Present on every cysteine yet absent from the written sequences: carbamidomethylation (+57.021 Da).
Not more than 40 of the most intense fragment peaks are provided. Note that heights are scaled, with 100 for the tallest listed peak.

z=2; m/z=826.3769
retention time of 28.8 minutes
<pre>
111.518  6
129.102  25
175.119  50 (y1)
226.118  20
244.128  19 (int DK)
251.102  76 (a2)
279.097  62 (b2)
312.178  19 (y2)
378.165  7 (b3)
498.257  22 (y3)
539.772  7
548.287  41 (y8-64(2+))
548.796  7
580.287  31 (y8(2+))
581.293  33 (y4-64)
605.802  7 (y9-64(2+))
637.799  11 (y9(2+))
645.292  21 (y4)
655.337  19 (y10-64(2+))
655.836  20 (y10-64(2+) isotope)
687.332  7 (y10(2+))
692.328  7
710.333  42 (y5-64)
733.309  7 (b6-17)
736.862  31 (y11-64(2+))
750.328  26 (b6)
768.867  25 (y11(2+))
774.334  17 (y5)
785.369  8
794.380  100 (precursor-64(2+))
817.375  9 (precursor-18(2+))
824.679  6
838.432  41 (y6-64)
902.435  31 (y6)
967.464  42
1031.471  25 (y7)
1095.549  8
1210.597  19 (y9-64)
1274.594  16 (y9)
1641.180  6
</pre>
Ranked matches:
1. DYVDKEKEM[+15.9949]WHR [99%]
Mods: oxidation on M9 | Chemical formula: C72H106N20O23S | Monoisotopic mass: 1650.7460 Da | Protein's organism: Homo sapiens | Order taken from the database: none

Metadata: Organism: Homo sapiens. The proteins were cleaved with trypsin. Fragmented by HCD.